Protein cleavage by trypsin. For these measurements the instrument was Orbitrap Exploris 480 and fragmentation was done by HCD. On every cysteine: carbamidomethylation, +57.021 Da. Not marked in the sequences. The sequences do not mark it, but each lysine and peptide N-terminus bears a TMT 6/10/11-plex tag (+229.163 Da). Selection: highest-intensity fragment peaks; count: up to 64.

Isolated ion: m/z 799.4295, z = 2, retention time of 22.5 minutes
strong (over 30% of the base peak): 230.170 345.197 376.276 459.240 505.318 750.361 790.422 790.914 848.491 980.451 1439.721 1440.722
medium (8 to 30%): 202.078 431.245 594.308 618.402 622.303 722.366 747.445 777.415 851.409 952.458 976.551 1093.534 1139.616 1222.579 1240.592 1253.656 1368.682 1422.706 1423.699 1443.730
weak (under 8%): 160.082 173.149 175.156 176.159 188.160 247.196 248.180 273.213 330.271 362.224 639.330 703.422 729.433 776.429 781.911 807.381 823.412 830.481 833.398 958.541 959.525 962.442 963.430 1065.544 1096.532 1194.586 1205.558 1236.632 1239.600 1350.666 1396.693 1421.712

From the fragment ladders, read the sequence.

From precursor m/z 799.4295 and charge 2+, the neutral mass comes to 1596.844 Da.

The y ladder begins at 19.018 (water plus a proton) and is read from the C-terminus:
y1 376.276: +357.258 = K(+229.16)
y2 505.318: +129.042 = E
y3 618.402: +113.084 = L/I
y4 747.445: +129.043 = E
y5 848.491: +101.046 = T
y6 976.551: +128.060 = Q
y7 1139.616: +163.065 = Y
y8 1253.656: +114.040 = N
Subtract the last y ion from the whole peptide (MH+): 344.20 = D with the terminal +229.16

The b series goes from the N-terminus, and its starting value is a proton (1.007):
b1 345.197: +344.190 = D with the terminal +229.16
b2 459.240: +114.043 = N
b3 622.303: +163.063 = Y
b4 750.361: +128.058 = Q
b5 851.409: +101.048 = T
b6 980.451: +129.042 = E
b7 1093.534: +113.083 = L/I
b8 1222.579: +129.045 = E
Step from the final b ion to the whole peptide (MH+ - H2O): 357.26 = K(+229.16)

The matched peptide is DNYQTEIEK, calculated mass 1596.840 Da. Caveat: nothing in these steps tells L from I.

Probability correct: 99%
Annotation: 230.170: tag ion, 345.197: b1, 376.276: y1, 431.245: a2, 459.240: b2, 505.318: y2, 594.308: a3, 618.402: y3, 622.303: b3, 722.366: a4, 729.433: y4-H2O, 747.445: y4, 750.361: b4, 790.422: precursor-H2O++, 790.914: precursor-NH3++, 823.412: a5, 830.481: y5-H2O, 833.398: b5-H2O, 848.491: y5, 851.409: b5, 952.458: a6, 958.541: y6-H2O, 959.525: y6-NH3, 962.442: b6-H2O, 963.430: b6-NH3, 976.551: y6, 980.451: b6, 1065.544: a7, 1093.534: b7, 1139.616: y7, 1194.586: a8, 1205.558: b8-NH3, 1222.579: b8, 1236.632: y8-NH3, 1253.656: y8